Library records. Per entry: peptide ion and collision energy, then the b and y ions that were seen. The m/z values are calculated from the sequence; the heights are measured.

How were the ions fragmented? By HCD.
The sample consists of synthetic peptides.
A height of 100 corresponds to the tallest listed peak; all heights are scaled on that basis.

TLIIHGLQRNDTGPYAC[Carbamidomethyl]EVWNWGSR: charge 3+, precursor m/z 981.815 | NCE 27
215.139 47 b2
319.172 6 y3
328.223 59 b3
441.307 12 b4
578.366 18 b5
619.295 18 y5
631.354 24 b11(2+)
710.389 12 b13(2+)
805.374 24 y6
840.447 18 b15(2+)
875.965 12 b16(2+)
904.442 12 y7
955.981 12 b17(2+)
1020.502 18 b18(2+)
1033.485 18 y8
1034.458 12 y17(2+)
1070.036 18 b19(2+)
1098.487 12 y18(2+)
1155.029 12 y19(2+)
1183.540 88 y20(2+)
1193.516 18 y9
1252.070 100 y21(2+)
1261.701 12 b11
1264.553 12 y10
1308.612 41 y22(2+)
1365.154 18 y23(2+)
1419.770 6 b13
1682.738 6 y14

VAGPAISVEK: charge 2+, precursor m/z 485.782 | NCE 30
147.113 19 y1
171.113 27 b2
228.134 9 b3
276.155 4 y2
372.219 22 y7(2+)
400.729 100 y8(2+)
462.256 1 y4
646.377 5 y6
695.409 3 b8
743.430 18 y7
800.451 63 y8
824.451 10 b9

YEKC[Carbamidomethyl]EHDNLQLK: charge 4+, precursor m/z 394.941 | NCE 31
147.113 90 y1
211.108 3 b3(2+)
251.173 4 y4(2+)
260.197 59 y2
293.113 36 b2
321.461 3 b7(3+)
359.475 1 b8(3+)
388.255 15 y3
424.174 11 b6(2+)
428.884 1 y10(3+)
434.238 3 y7(2+)
481.687 58 b7(2+)
498.759 3 y8(2+)
501.340 5 y4
538.709 100 b8(2+)
578.774 7 y9(2+)
581.239 18 b4
595.251 16 b9(2+)
615.382 4 y5
710.281 4 b5
730.409 5 y6
847.340 3 b6
962.367 3 b7
1076.410 3 b8